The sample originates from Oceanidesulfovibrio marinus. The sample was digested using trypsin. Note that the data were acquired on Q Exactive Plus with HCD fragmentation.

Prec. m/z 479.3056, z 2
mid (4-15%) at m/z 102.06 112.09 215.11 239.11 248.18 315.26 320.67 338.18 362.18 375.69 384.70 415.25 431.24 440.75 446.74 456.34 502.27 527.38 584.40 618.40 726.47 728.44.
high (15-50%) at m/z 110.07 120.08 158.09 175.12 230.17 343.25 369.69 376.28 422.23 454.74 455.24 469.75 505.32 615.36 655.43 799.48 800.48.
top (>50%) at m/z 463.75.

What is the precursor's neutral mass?
956.597 Da, which is the difference m/z − 1.00728 multiplied by 2.

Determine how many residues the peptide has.
The peptide is 8 residues long.

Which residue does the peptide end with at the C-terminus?
Arginine (R)

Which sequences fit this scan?
(+229.16)-LLAGAAGR (confidence 99%)

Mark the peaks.
112.09 = immonium R-NH3; 158.09 = y1-NH3; 175.12 = y1; 215.11 = y2-NH3; 230.17 = tag ion; 315.26 = a1; 343.25 = b1; 431.24 = y5; 456.34 = b2; 502.27 = y6; 527.38 = b3; 584.40 = b4; 615.36 = y7; 655.43 = b5; 726.47 = b6